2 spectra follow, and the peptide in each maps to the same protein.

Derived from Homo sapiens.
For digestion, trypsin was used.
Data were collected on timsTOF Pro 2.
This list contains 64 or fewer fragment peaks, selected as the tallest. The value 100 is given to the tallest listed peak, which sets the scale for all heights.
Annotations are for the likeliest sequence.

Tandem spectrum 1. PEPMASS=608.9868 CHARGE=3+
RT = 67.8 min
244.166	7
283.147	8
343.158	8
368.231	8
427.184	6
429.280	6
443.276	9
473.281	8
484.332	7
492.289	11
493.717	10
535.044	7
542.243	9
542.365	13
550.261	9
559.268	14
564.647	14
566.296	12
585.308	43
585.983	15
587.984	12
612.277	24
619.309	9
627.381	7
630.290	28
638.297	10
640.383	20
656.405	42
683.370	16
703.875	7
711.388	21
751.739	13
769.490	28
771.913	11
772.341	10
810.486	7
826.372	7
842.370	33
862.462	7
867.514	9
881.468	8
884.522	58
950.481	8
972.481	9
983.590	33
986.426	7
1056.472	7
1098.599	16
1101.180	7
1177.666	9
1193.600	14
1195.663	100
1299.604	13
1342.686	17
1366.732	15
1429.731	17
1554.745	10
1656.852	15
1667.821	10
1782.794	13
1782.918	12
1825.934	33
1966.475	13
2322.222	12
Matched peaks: 244.166 = y2; 343.158 = int(DLN); 427.184 = int(PDVD); 429.280 = y4; 492.289 = y9++; 542.365 = y5; 585.308 = y16+++; 612.277 = b6-H2O; 630.290 = b6; 656.405 = y6; 769.490 = y7; 771.913 = y14++; 842.370 = b8; 884.522 = y8; 983.590 = y9; 1056.472 = b10; 1098.599 = y10; 1177.666 = y11-H2O; 1195.663 = y11; 1342.686 = y12; 1429.731 = y13; 1656.852 = y15
Ranked matches:
  APNISM[Oxidation]PDVDLNLKGPK: 0.99

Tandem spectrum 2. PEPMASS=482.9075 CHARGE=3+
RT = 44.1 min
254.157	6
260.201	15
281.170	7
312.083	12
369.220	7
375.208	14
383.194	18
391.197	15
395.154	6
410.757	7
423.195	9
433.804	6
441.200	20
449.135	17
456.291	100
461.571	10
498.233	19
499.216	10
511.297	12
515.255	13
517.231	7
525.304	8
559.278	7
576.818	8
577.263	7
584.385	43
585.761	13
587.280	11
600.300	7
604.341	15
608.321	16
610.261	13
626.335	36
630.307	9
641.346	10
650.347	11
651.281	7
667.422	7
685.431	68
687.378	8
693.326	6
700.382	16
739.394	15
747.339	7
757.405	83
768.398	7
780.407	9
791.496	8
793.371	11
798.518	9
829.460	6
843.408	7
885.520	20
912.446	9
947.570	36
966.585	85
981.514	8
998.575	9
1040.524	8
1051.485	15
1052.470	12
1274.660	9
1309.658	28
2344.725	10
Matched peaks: 260.201 = y2; 383.194 = int(GPEV); 441.200 = int(PEVD); 449.135 = b4; 576.818 = y11-H2O++; 585.761 = b11-NH3++; 641.346 = y12-H2O++; 650.347 = y12++; 700.382 = y6; 739.394 = y7-H2O; 747.339 = b7; 757.405 = y7; 885.520 = y8; 998.575 = y9
Ranked matches:
  M[Oxidation]EGDLKGPEVDIK: 0.99

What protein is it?
Neuroblast differentiation-associated protein AHNAK (AHNAK, Q09666).